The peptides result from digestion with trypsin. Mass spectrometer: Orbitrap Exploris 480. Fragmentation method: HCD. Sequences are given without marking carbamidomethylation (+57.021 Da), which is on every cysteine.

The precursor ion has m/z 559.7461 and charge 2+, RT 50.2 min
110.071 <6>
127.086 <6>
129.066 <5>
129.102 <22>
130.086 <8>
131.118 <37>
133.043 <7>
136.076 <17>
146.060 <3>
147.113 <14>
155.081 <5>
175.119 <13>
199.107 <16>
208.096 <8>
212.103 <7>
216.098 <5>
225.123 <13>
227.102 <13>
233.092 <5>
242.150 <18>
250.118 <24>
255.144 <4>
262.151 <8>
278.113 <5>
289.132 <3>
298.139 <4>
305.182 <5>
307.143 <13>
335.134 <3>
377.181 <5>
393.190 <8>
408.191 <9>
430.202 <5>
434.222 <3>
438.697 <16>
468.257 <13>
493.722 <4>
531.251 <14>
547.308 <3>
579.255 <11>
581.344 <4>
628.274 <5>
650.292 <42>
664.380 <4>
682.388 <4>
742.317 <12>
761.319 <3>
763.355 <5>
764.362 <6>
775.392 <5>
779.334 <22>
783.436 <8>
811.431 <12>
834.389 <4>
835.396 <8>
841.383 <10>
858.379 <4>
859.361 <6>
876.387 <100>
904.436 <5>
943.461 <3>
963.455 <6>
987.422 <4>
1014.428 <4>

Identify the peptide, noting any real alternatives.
{"NYVNGYCTK": 0.85, "NYVNGYTCK": 0.05}
The peaks leave doubt about the order of one residue pair.

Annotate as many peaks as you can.
129.102 [y1-H2O]; 130.086 [y1-NH3]; 133.043 [immonium C(cam)]; 136.076 [immonium Y]; 147.113 [y1]; 250.118 [a2]; 278.113 [b2]; 377.181 [b3]; 408.191 [y3]; 493.722 [y8-H2O++]; 628.274 [y5]; 742.317 [y6]; 841.383 [y7]; 987.422 [y8-NH3]

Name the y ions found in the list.
y1, y3, y5, y6 and y7.

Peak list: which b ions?
b2 and b3.

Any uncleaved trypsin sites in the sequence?
Missed cleavages: none.